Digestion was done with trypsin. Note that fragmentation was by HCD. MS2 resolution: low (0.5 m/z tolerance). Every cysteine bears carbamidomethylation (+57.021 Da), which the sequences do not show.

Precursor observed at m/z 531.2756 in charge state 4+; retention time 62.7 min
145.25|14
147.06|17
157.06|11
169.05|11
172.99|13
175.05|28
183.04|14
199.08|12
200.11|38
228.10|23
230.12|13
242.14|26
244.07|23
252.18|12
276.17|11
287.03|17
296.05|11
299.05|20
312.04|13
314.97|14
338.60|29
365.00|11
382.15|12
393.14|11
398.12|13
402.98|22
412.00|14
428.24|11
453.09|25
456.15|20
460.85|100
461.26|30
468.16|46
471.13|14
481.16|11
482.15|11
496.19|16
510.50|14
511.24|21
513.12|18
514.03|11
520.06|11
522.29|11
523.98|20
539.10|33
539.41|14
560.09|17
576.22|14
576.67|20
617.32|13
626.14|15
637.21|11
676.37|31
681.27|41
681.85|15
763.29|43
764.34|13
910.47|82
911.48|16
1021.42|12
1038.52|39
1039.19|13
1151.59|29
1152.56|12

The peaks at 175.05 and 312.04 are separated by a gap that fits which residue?
The residue mass of histidine (H) is 137.06, which matches the gap of 136.99.

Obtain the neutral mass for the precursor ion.
2121.073 Da, where the mass equals 4 times (m/z − 1.00728).

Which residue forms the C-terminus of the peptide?
It is arginine (R).

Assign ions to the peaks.
910.47 y(8) | 468.16 y(4) | 763.29 y(7) | 1038.52 y(9) | 539.10 y(5) | 676.37 y(6) | 1151.59 y(10) | 338.60 y(6)^2+ | 175.05 y(1) | 228.10 b(3)-H2O | 299.05 b(4)-H2O | 576.67 y(10)^2+ | 560.09 b(6) | 911.48 y(8) isotope | 764.34 y(7) isotope | 312.04 y(2) | 1021.42 y(9)-NH3 | 1152.56 y(10) isotope | 382.15 y(7)^2+ | 393.14 y(3)-H2O | 157.06 y(1)-H2O or y(2)^2+

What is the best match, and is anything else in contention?
GSTADQIAQVLQFSHAGVHR (secure)

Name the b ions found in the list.
b6.

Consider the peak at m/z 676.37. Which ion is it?
Peak m/z 676.37 -> y(6): the last 6 residues (HAGVHR), charge 1+.